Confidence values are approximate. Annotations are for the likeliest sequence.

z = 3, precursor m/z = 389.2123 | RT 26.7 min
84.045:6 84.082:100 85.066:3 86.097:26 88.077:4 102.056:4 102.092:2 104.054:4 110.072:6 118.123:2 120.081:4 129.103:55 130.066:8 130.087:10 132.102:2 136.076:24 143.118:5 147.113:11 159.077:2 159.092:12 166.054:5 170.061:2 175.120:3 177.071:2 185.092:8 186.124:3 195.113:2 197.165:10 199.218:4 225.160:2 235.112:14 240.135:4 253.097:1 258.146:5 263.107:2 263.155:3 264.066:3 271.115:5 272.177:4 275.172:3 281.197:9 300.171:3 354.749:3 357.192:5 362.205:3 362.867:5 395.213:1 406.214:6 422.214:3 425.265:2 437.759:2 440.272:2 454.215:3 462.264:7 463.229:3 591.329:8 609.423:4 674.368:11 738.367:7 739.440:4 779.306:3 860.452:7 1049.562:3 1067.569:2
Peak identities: 84.045 is imm Q-NH3 | 84.082 is imm K-NH3 | 86.097 is imm L/I | 104.054 is imm M | 129.103 is y1-H2O | 130.087 is y1-NH3 | 147.113 is y1 | 159.092 is imm W | 225.160 is b2-NH3 | 258.146 is y2-NH3 | 275.172 is y2 | 406.214 is y3 | 454.215 is y7-NH3^2+ | 591.329 is y5 | 674.368 is y6-CH4SO | 738.367 is y6 | 860.452 is y7-CH4SO
Likeliest peptide: KIWM[Oxidation]GKMQK
How sure: high
PTMs: oxidation on M4; Calculated monoisotopic mass: 1164.6148 Da; Share of listed intensity explained: 57%; Bond coverage: 5 of 8; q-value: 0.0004; Order taken from the database: K1-W3, G5-K6

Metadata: Sample origin: Homo sapiens. The sample: material: ovarian tumor tissue; clinical group: high-grade serous ovarian carcinoma; extract: MHC class I immunoprecipitated peptides (W6/32). A protease was not used on the sample before the peptides were measured. Instrument used: Q Exactive HF.